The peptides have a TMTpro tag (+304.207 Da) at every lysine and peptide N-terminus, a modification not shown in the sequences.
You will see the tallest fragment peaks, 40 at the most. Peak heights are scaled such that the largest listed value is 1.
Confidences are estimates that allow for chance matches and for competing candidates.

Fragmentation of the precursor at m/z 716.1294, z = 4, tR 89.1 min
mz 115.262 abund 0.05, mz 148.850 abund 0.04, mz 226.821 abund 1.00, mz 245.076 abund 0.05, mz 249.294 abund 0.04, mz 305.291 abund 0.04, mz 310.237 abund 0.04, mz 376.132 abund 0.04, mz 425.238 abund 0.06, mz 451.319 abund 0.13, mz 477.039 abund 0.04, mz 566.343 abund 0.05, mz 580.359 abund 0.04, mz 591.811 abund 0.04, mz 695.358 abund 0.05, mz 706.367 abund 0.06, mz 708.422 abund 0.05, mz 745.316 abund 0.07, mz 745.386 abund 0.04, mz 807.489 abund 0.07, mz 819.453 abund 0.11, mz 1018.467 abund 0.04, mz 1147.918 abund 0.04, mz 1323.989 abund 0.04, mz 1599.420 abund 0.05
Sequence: ADGGTLFLDELATAPMM(ox)VQEK (prob. 50%); else ADGGTLFLDELATAPM(ox)MVQEK (prob. 40%)
The site of the modification is ambiguous.
Precursor neutral mass: 2860.488 Da
What each peak is, assuming the first: 376.132 (internal PMM(ox)); 451.319 (y1); 580.359 (y2); 591.811 (y7++); 706.367 (b5); 708.422 (y3); 807.489 (y4); 819.453 (b6)

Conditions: Enzymatic digestion was performed using trypsin. Spectrometer: Orbitrap Fusion Lumos.